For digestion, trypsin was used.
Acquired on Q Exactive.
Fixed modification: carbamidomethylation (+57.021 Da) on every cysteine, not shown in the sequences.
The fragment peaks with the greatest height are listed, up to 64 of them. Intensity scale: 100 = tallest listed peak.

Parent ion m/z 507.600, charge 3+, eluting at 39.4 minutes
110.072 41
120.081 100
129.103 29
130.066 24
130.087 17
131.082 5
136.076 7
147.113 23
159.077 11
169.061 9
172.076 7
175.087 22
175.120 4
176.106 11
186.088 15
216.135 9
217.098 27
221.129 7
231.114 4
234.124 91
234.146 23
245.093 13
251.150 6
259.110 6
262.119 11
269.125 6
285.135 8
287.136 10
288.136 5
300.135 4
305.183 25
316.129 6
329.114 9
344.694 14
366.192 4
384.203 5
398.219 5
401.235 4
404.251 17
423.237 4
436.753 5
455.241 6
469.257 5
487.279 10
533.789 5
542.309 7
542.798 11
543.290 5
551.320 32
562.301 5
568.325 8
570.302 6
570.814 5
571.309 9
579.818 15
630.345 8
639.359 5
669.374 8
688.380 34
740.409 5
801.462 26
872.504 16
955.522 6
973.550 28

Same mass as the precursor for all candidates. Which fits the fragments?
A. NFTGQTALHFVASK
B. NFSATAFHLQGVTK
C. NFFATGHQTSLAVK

A

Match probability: 99%
Assignments: y1 147.113, y2 234.146, y3 305.183, y4 404.251, y5 551.320, y6 688.380, y6^2+ 344.694, y7 801.462, y7^2+ 401.235, y8 872.504, y8^2+ 436.753, y9 973.550, y9^2+ 487.279, y11^2+ 579.818, y12^2+ 630.345, b2 262.119, y1-18 129.103, y1-17 130.087, y2-18 216.135, y10-17^2+ 542.798, y11-18^2+ 570.814, y11-17^2+ 571.309, b2-17 245.093, a2 234.124, internal TG-28 131.082, internal TG 159.077, internal GQ 186.088, internal LH 251.150, internal TGQ-18 269.125, internal HF 285.135, internal TGQ 287.136, internal HFV 384.203, internal LHF 398.219, internal TALH 423.237, internal HFVA 455.241, internal ALHF 469.257, immonium H 110.072, immonium F 120.081